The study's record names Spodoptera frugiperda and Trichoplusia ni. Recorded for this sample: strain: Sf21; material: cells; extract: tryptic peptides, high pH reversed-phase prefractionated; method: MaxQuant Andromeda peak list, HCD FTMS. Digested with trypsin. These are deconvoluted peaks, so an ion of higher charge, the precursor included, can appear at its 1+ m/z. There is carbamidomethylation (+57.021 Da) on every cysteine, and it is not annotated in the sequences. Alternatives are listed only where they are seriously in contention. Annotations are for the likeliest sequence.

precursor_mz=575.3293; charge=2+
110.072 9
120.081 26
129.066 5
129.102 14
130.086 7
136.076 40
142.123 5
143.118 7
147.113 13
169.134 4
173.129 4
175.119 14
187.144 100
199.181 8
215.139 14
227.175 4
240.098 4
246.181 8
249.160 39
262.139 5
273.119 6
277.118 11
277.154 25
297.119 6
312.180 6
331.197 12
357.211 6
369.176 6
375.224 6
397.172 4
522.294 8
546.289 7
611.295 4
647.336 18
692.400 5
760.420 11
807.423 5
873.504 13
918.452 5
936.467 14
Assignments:
y1 147.11
y2 262.14
y3 375.22
y5 546.29
y6 647.34
y7 760.42
y8 873.50
b2 277.15
y1-H2O 129.10
y1-NH3 130.09
y3-H2O 357.21
a2 249.16
int(TGN) 273.12
Imm-Y 136.08
Candidates:
* LYLITGNLDK (99%)
PTMs: none
Formula: C53H88N12O16
Precursor error: -0.1 ppm
Order not shown by the fragments: L1-Y2, G6-N7